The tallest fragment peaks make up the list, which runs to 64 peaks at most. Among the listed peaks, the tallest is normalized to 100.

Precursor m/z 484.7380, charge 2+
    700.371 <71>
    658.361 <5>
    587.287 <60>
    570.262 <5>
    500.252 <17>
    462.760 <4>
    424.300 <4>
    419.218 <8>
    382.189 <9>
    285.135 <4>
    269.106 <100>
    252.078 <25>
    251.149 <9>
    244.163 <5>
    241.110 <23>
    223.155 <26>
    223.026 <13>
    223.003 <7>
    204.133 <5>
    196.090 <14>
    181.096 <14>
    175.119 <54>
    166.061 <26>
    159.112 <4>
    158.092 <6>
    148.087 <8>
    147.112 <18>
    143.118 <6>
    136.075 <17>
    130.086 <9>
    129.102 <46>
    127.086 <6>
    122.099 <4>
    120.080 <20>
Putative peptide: MHISPNNR
Estimated confidence: near certain, 99%
Mods: none | Calculated mass: 967.4658 Da | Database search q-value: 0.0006 | Order not shown by the fragments: P5-N7
Peak assignments:
  175.119 y1
  500.252 y4
  587.287 y5
  700.371 y6
  419.218 y7++
  269.106 b2
  382.189 b3
  158.092 y1-NH3
  570.262 y5-NH3
  241.110 a2
  223.155 int(HI-CO)
  251.149 int(HI)

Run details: Source organism: Mus musculus. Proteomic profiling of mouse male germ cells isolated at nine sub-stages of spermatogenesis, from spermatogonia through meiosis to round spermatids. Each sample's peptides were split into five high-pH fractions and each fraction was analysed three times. Sample conditions: material: male germ cells; fraction: fraction 3. Peptides were produced with trypsin as the protease. MS2 spectra: HCD, acquired on Q Exactive HF.